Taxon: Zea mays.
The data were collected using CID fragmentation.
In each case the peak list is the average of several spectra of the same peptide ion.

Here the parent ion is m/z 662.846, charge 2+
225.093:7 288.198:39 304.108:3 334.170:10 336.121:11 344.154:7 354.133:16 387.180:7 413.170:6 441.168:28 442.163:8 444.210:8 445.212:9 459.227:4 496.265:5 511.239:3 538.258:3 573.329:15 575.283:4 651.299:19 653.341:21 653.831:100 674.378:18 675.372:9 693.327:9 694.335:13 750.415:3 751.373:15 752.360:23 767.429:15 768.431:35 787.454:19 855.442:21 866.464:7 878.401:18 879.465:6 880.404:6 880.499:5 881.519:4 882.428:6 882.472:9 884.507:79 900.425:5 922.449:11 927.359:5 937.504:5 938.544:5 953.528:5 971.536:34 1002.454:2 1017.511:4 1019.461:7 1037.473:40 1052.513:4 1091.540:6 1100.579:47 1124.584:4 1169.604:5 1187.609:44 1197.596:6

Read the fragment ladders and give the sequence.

With a charge of 2+, the precursor at m/z 662.846 amounts to 1323.677 Da as a neutral molecule.

Start at 19.018 (water plus a proton) and follow the y series from the C-terminus:
y2 288.198: +269.180 = a gap that could be L/I + R
y? 573.329: +285.131 = a gap that could be E + R, or V + W
y? 674.378: +101.049 = T
y? 787.454: +113.076 = L/I
y? 884.507: +97.053 = P
y? 971.536: +87.029 = S
y? 1100.579: +129.043 = E
y? 1187.609: +87.030 = S
Delta (MH+ - last y): 137.08 = H

b ions read from the N-terminal end; the starting point is a proton (1.007):
b2 225.093: +224.086 = a gap that could be H + S
b3 354.133: +129.040 = E
b4 441.168: +87.035 = S
b6 651.299: +210.131 = a gap that could be L/I + P
b? 922.449: +271.150 = a gap, left open
b? 1037.473: +115.024 = D
Remainder from the last b ion to MH+ minus water: 269.20 = a gap that could be L/I + R

Across the two ladders, b 922.449 to the complement of y 573.329: 170.09 = a gap that could be A + V, or G + L/I

Reading, N- to C-terminus: HSESPLT<170.09>D<269.180> (unresolved stretches are given as masses). Read L as L or I.

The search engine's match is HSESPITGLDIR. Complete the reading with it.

170.09 = GL (calculated 170.106)
269.180 = IR (calculated 269.185)
Total: 1323.678 Da calculated, 1323.677 Da from the precursor.

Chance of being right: 0.99
Marked peaks: {"b2": 225.09, "y2": 288.20, "SES internal": 304.11, "b3-H2O": 336.12, "b3": 354.13, "TGLD internal": 387.18, "a4": 413.17, "b4": 441.17, "b4 M+1": 442.16, "y5": 573.33, "b6": 651.30, "prec-H2O++": 653.83, "y6": 674.38, "y6 M+1": 675.37, "y7": 787.45, "y8": 884.51, "b9": 922.45, "y9-H2O": 953.53, "y9": 971.54, "b10-H2O": 1019.46, "b10": 1037.47, "y10": 1100.58, "y11-H2O": 1169.60, "y11": 1187.61}